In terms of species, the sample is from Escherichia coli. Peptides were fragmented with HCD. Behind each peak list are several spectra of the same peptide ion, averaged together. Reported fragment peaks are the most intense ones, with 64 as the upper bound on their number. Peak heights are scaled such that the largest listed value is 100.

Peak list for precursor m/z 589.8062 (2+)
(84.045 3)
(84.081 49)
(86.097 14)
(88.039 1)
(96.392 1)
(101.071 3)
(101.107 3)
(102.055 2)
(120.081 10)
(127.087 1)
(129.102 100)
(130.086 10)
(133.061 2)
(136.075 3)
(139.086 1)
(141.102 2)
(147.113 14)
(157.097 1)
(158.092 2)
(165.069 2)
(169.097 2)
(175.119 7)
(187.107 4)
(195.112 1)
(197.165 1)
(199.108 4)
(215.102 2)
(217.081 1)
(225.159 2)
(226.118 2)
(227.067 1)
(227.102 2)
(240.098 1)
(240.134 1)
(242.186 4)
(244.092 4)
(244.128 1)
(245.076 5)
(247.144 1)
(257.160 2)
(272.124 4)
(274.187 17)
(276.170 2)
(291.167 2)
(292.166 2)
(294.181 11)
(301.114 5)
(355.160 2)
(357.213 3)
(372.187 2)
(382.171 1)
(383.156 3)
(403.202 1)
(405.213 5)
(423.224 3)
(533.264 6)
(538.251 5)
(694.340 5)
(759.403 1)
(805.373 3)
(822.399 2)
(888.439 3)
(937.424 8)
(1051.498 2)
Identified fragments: {"y1": 147.113, "y2": 294.181, "y3": 423.224, "y4": 538.251, "y6": 694.340, "y7": 822.399, "y8": 937.424, "y9 2+": 533.264, "b2": 242.186, "b3": 357.213, "y1-H2O": 129.102, "y1-NH3": 130.086, "y2-H2O": 276.170, "y3-H2O": 405.213, "y7-NH3": 805.373, "b2-NH3": 225.159, "int(GVD)": 272.124, "int(DQG)": 301.114, "int(KDQ)": 372.187, "Imm-E-H2O": 84.045, "Imm-K-NH3": 84.081, "Imm-L/I": 86.097, "Imm-D": 88.039, "Imm-Q": 101.071, "Imm-K": 101.107, "Imm-E": 102.055, "Imm-F": 120.081}
Match: LKDQGVDEFK
Probability correct: 99%
Close rivals: none found
Chemical formula: C52H83N13O18; Share of listed intensity explained: 75%; Bond coverage: 8 of 9